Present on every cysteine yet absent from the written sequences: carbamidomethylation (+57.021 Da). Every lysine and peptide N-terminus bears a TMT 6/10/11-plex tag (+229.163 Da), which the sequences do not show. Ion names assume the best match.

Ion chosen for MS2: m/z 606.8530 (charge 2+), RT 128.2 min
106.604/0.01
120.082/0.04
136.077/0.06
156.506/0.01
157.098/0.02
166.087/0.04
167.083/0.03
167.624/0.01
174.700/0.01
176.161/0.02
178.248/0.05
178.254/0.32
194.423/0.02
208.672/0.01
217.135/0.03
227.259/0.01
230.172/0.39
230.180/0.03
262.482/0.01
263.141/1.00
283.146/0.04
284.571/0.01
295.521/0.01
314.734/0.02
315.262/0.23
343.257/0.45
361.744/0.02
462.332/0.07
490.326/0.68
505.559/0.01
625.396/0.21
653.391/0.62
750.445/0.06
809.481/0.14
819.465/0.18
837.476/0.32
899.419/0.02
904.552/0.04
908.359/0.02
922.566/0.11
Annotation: 120.08 immonium F | 136.08 immonium Y | 166.09 y1 | 230.17 intact tag | 263.14 y2 | 315.26 a1 | 343.26 b1 | 462.33 a2 | 490.33 b2 | 625.40 a3 | 653.39 b3 | 750.45 b4 | 809.48 a5 | 819.47 b5-H2O | 837.48 b5
Best hit: IFYPSIPF
P(correct): 0.99
Modifications: only the fixed ones; Molecular formula: C60[13C]4H90N9[15N]O13; Calculated mass: 1211.6793 Da; Explained intensity: 83%; Backbone bonds with an ion: 7 of 7; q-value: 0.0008; Species: Desulfitobacterium hafniense

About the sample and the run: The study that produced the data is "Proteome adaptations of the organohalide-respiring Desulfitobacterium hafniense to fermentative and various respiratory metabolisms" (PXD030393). The sample analysed here came from Desulfitobacterium hafniense DCB-2. Sample details: strain: DCB-2; material: cells; extract: OFF-Gel peptide fraction; fraction: 02. Digestion protease: trypsin. Setup: Orbitrap Fusion Lumos, HCD.